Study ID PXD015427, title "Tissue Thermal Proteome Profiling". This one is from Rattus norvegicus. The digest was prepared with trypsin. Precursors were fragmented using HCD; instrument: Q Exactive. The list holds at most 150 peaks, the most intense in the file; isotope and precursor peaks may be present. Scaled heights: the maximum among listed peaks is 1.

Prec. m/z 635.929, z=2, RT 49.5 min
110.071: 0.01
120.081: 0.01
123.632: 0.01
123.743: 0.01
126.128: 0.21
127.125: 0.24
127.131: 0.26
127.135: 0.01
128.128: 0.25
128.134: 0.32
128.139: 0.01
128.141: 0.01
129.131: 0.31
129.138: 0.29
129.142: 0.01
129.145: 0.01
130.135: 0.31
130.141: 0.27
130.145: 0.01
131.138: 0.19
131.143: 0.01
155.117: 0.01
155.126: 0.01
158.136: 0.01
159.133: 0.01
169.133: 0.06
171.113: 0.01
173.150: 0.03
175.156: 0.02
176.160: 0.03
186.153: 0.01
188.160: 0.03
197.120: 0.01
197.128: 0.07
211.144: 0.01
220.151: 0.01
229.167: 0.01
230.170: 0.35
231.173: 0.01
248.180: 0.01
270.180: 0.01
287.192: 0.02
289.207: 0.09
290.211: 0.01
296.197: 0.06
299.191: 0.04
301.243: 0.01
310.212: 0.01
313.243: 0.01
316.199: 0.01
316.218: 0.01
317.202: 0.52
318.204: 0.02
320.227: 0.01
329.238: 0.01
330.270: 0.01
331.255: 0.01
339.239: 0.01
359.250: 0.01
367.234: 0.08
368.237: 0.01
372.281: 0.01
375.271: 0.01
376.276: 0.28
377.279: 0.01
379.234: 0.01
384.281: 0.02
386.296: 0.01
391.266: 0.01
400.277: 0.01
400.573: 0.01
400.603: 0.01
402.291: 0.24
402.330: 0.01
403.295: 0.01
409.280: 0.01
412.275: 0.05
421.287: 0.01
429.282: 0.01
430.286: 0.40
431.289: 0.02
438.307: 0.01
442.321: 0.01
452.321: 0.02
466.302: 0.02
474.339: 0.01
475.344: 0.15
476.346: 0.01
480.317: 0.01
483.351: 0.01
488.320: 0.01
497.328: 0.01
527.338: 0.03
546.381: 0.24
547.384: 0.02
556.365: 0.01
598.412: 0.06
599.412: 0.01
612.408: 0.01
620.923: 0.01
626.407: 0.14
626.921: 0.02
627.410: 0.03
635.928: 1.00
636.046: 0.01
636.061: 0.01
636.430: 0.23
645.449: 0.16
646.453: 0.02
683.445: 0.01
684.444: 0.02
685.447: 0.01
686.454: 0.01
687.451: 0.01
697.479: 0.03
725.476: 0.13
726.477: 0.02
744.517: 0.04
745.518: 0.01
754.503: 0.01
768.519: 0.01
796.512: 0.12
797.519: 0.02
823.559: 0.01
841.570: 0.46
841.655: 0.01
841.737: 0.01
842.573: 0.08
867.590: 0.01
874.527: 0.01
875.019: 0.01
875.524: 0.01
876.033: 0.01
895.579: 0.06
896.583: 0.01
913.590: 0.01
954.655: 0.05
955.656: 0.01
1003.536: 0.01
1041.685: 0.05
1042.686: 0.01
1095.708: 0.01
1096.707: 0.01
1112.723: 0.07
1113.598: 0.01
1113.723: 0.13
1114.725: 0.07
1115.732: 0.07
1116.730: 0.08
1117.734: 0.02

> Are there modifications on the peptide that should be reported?
Yes (a TMT 6/10/11-plex tag on the N-terminus and a TMT 6/10/11-plex tag on K8).

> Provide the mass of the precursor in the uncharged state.
1269.843 Da. Working: subtract the proton mass 1.00728 from the m/z, then multiply by 2.

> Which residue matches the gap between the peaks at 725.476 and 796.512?
Measured gap 71.036 versus residue mass 71.037: a match to alanine (A).

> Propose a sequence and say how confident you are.
1. (+229.16)-SLPVVAVK(+229.16)	0.99

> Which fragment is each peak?
376.276	y1
475.344	y2
546.381	y3
645.449	y4
744.517	y5
841.570	y6
421.287	y6++
954.655	y7
317.202	b1
430.286	b2
527.338	b3
626.407	b4
725.476	b5
796.512	b6
895.579	b7
359.250	y1-NH3
412.275	b2-H2O
289.207	a1
402.291	a2
598.412	a4
697.479	a5
768.519	a6
867.590	a7
626.921	parent-H2O++
635.928	parent++
169.133	internal PV-CO
171.113	internal VA
197.128	internal PV
211.144	internal LP
270.180	internal VVA
296.197	internal PVV
310.212	internal LPV
367.234	internal PVVA
409.280	internal LPVV
466.302	internal PVVAV
230.170	whole tag
126.128	reporter
127.125	reporter
127.131	reporter
127.135	reporter
128.128	reporter
128.134	reporter
128.139	reporter
128.141	reporter
129.131	reporter
129.138	reporter
129.142	reporter
129.145	reporter
130.135	reporter
130.141	reporter
130.145	reporter
131.138	reporter
131.143	reporter
231.173	whole tag isotope
290.211	a1 isotope
318.204	b1 isotope
368.237	internal PVVA isotope
377.279	y1 isotope
403.295	a2 isotope
431.289	b2 isotope
476.346	y2 isotope
547.384	y3 isotope
599.412	a4 isotope
627.410	b4 isotope
636.430	parent++ isotope
646.453	y4 isotope
726.477	b5 isotope
745.518	y5 isotope
797.519	b6 isotope
842.573	y6 isotope
896.583	b7 isotope
955.656	y7 isotope

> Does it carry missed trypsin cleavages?
No.

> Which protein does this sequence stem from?
Alpha-1-inhibitor 3 (A1i3, P14046), residues 705 to 712 (not unique: other genes encoding it, 1).